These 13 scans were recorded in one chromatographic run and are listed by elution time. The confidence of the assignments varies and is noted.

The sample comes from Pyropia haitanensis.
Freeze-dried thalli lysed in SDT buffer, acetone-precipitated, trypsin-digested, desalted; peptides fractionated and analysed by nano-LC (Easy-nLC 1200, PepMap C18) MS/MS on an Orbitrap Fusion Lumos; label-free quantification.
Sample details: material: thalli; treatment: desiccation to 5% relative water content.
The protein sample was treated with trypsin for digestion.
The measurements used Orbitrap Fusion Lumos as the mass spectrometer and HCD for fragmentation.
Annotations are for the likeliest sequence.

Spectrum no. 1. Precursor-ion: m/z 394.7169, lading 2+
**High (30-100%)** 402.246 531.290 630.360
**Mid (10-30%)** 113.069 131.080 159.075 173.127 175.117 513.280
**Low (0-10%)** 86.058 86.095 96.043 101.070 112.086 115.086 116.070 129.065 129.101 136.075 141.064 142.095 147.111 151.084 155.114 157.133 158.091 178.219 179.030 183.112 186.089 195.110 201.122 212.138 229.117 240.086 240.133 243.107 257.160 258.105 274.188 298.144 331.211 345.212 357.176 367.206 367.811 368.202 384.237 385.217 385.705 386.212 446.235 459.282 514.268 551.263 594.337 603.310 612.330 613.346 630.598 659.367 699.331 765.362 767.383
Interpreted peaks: 175.117: y1 +R, 274.188: y2 +V, 402.246: y3 +Q, 531.290: y4 +E, 630.360: y5 +V, 159.075: b2 +GT, 158.091: y1-NH3, 257.160: y2-NH3, 384.237: y3-H2O, 385.217: y3-NH3, 513.280: y4-H2O, 514.268: y4-NH3, 141.064: b2-H2O, 240.133: b3-H2O, 131.080: a2, 173.127: internal TV-CO, 183.112: internal TV-H2O, 201.122: internal TV, 229.117: internal VE, 357.176: internal VEQ, 101.070: immonium Q, 112.086: immonium R-NH3
Hits:
1. GTVEQVR	90%

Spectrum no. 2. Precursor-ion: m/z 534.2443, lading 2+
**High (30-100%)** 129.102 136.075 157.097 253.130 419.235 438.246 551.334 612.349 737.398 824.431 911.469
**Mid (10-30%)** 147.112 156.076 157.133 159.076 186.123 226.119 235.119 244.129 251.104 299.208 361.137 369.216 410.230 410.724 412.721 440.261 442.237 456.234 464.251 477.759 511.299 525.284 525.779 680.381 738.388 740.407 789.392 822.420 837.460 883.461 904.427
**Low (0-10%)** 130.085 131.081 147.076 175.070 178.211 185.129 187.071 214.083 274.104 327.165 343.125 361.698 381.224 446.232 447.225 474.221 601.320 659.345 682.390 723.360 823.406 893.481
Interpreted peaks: 147.112: y1 +K, 464.251: y4 +GPY, 601.320: y5 +H, 789.392: y7 +ST, 904.427: y8 +D, 129.102: y1-H2O, 130.085: y1-NH3, 447.225: y4-NH3, 251.104: a2, 136.075: immonium Y
Hits:
1. YDSTHGPYK	85%
2. another sequence or form	15%

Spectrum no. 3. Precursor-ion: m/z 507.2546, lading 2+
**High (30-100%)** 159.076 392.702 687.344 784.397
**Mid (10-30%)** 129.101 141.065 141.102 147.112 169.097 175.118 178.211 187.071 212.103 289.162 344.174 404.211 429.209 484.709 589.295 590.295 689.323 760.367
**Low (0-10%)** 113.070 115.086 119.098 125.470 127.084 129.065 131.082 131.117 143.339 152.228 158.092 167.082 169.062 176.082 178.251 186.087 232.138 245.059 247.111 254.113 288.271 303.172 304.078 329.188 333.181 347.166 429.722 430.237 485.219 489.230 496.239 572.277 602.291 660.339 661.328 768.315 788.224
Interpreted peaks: 175.118: y1 +R, 232.138: y2 +G, 329.188: y3 +P, 430.237: y4 +T, 602.291: y6 +GD, 689.323: y7 +S, 760.367: y8 +A, 429.209: y9++ +P, 158.092: y1-NH3, 129.101: a2
Hits:
1. VGPASGDTPGR	95%

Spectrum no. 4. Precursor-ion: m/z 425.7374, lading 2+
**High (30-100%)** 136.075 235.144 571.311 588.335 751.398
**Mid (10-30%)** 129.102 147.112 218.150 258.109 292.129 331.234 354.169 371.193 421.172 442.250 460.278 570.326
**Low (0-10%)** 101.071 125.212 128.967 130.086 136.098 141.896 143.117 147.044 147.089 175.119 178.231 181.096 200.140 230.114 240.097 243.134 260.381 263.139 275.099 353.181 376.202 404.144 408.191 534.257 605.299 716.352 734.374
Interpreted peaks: 147.112: y1 +K, 218.150: y2 +A, 331.234: y3 +L, 460.278: y4 +E, 588.335: y5 +Q, 751.398: y6 +Y, 376.202: y6++, 263.139: b2 +VY, 129.102: y1-H2O, 130.086: y1-NH3, 200.140: y2-H2O, 570.326: y5-H2O, 571.311: y5-NH3, 734.374: y6-NH3, 235.144: a2, 230.114: internal QE-CO, 240.097: internal QE-H2O, 243.134: internal EL, 258.109: internal QE, 292.129: internal YQ, 353.181: internal QEL-H2O, 371.193: internal QEL, 421.172: internal YQE, 534.257: internal YQEL, 101.071: immonium Q, 136.075: immonium Y
Hits:
1. VYQELAK	98%

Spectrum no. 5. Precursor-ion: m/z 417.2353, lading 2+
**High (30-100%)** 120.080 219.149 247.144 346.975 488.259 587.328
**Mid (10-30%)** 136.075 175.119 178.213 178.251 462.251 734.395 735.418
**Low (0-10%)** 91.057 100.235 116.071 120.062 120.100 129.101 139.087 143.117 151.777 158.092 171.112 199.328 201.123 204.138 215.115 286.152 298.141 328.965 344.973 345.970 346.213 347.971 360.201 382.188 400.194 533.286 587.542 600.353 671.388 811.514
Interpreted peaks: 175.119: y1 +R, 360.201: y4 +GAG, 488.259: y6 +AG, 587.328: y7 +V, 734.395: y8 +F, 247.144: b2 +VF, 346.213: b3 +V, 158.092: y1-NH3, 215.115: y2-NH3, 286.152: y3-NH3, 400.194: y5-NH3, 219.149: a2, 143.117: internal VA-CO, 171.112: internal VA, 120.080: immonium F
Hits:
1. VFVAGGAGR	90%

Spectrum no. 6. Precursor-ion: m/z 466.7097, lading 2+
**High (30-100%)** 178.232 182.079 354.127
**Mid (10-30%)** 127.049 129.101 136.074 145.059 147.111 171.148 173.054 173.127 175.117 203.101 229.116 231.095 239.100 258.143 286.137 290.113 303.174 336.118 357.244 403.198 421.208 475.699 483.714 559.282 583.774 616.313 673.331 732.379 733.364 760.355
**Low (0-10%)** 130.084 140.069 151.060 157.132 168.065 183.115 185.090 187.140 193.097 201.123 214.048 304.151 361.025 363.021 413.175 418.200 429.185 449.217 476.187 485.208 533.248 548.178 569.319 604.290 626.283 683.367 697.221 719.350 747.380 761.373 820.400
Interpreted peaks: 147.111: y1 +K, 559.282: y4 +PWE, 616.313: y5 +G, 673.331: y6 +G, 760.355: y7 +S, 173.054: b2 +GD, 129.101: y1-H2O, 130.084: y1-NH3, 258.143: y2-H2O, 429.185: y8-H2O++, 145.059: a2
Hits:
1. GDSGGPWEK	90%

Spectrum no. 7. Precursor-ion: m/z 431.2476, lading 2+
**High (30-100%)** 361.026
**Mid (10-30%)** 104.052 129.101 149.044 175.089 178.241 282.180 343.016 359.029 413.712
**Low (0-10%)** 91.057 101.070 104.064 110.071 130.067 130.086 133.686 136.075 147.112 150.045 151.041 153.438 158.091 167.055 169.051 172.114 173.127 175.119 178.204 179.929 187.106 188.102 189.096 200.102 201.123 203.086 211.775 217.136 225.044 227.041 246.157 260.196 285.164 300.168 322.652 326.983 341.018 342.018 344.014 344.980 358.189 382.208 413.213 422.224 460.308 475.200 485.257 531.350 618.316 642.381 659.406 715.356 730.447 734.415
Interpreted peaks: 147.112: y1 +K, 260.196: y2 +L, 460.308: y4 +TV, 531.350: y5 +A, 659.406: y6 +Q, 730.447: y7 +A, 203.086: b2 +MA, 129.101: y1-H2O, 130.086: y1-NH3, 642.381: y6-NH3, 175.089: a2, 101.070: immonium Q, 104.052: immonium M
Hits:
1. MAQATVLK	90%

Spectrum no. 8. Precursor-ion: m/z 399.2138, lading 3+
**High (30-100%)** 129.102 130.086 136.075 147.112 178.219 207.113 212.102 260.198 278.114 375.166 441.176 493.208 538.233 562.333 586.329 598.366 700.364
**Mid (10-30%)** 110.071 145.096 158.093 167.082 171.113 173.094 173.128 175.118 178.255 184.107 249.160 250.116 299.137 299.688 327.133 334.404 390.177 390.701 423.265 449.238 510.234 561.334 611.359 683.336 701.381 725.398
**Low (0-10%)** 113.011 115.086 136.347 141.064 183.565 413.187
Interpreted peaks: no ion series assigned
Hits: no peptide assigned

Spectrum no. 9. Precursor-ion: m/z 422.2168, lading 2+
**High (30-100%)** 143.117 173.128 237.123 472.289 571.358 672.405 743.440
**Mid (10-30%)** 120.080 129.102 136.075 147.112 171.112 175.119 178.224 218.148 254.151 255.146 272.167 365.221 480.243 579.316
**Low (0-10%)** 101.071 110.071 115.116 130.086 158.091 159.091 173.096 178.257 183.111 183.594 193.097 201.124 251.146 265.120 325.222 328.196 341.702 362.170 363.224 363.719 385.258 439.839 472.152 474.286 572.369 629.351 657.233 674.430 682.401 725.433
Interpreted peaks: 147.112: y1 +K, 218.148: y2 +A, 365.221: y3 +F, 480.243: y4 +D, 579.316: y5 +V, 265.120: b2 +TY, 129.102: y1-H2O, 130.086: y1-NH3, 201.124: y2-NH3, 237.123: a2, 362.170: internal VDF, 120.080: immonium F, 136.075: immonium Y
Hits:
1. TYVDFAK	85%
2. another sequence or form	15%

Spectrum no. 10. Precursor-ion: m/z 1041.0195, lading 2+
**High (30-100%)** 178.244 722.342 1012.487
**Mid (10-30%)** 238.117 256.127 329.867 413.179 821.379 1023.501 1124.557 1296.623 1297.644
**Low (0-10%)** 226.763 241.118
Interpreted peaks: 722.342: y6, 1023.501: y9 +TTV, 1124.557: y10 +T, 1296.623: y12 +TA, 1012.487: y19++, 256.127: b3 +GPT, 238.117: b3-H2O
Hits:
1. GPTVTETVTATTTVPEGEYK	90%

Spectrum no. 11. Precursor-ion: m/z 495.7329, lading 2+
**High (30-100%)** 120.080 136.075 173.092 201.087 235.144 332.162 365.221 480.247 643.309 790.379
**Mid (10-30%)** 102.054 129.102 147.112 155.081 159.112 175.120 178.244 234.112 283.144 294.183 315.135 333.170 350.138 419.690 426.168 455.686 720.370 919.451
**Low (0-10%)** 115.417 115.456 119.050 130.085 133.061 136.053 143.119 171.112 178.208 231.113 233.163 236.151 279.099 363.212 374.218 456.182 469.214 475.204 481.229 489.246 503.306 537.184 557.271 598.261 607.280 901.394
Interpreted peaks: 147.112: y1 +K, 294.183: y2 +F, 365.221: y3 +A, 480.247: y4 +D, 643.309: y5 +Y, 790.379: y6 +F, 201.087: b2 +AE, 129.102: y1-H2O, 130.085: y1-NH3, 901.394: y7-H2O, 173.092: a2, 279.099: internal YD, 350.138: internal YDA, 426.168: internal FYD, 102.054: immonium E, 120.080: immonium F, 136.075: immonium Y
Hits:
1. AEFYDAFK	98%

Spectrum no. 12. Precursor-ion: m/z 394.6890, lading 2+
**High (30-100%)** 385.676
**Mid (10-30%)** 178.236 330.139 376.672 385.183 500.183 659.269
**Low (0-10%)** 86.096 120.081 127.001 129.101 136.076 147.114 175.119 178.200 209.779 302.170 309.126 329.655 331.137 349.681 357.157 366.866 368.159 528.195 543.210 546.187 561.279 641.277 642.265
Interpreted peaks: no ion series assigned
Hits: unidentified

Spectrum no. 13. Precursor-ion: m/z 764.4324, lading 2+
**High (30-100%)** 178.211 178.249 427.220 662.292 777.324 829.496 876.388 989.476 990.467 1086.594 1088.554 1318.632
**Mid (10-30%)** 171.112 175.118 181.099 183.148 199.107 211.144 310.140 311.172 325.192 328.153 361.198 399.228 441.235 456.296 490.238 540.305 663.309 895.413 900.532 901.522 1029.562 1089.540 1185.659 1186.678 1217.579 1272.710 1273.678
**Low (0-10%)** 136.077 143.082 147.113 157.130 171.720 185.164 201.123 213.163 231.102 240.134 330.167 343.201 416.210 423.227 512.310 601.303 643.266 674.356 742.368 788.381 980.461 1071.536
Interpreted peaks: 175.118: y1 +R, 456.296: y4 +PAL, 829.496: y7 +PLY, 900.532: y8 +A, 1029.562: y9 +E, 1086.594: y10 +G, 1185.659: y11 +V, 1272.710: y12 +S, 143.082: b2 +AA, 343.201: b4 +LS, 325.192: b4-H2O, 136.077: immonium Y
Hits:
1. AALSVGEAPLYPALR	99%
Likely co-fragmented peptide: LPTEVLVDGDEWR, charge 2, m/z 764.89; its peaks: 211.144: b2, 361.198: y2, 441.235: b4, 540.305: b5, 662.292: y5, 777.324: y6, 876.388: y7, 989.476: y8, 1217.579: y10, 1318.632: y11